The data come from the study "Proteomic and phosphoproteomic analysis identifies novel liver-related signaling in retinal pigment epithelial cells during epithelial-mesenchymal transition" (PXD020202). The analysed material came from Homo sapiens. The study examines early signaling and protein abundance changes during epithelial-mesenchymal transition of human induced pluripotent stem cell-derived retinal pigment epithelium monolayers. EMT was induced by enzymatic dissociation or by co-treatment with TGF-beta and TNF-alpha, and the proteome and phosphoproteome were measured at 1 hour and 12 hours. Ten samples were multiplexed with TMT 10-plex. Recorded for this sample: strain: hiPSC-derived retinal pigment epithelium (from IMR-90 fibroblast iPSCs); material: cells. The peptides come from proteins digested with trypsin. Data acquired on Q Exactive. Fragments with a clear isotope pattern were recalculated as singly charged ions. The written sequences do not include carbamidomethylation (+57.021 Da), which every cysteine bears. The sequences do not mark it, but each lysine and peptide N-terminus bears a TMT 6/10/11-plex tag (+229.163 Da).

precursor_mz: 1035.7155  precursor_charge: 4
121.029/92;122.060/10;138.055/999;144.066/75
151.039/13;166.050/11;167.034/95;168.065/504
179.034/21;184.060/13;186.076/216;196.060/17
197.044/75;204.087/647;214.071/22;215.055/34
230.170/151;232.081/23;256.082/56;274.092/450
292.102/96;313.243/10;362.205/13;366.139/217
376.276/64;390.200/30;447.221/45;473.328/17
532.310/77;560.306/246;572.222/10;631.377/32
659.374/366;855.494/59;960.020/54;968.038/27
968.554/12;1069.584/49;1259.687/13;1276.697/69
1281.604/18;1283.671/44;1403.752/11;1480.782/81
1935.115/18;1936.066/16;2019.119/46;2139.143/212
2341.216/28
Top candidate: CGLVPVLAENYN[Glycan:HexNAc4Hex5NeuAc2]K
How sure: fairly confident
Modifications: an N-glycan of composition HexNAc4Hex5NeuAc2 on N12; Monoisotopic mass: 4138.8426 Da; Precursor error: -2.3 ppm; Intensity explained: 81%; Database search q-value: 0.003; Protein: Serotransferrin (TF, P02787); Neutral mass: 4138.833 Da; Order not shown by the fragments: P5-V6, L7-N12
Marked peaks: y1 at 376.276 | y9 at 1276.697 | b1 at 390.200 | b2 at 447.221 | b3 at 560.306 | b4 at 659.374 | b6 at 855.494 | y9-NH3 at 1259.687 | a1 at 362.205 | a3 at 532.310 | a4 at 631.377 | oxonium HexNAc fragment at 138.055 | oxonium HexNAc fragment at 144.066 | oxonium HexNAc-2H2O at 168.065 | oxonium HexNAc-H2O at 186.076 | oxonium HexNAc at 204.087 | oxonium NeuAc-H2O at 274.092 | oxonium NeuAc at 292.102 | oxonium HexHexNAc at 366.139 | Y0++ at 968.038 | Y1++ at 1069.584 | Y2 at 2341.216 | tag ion at 230.170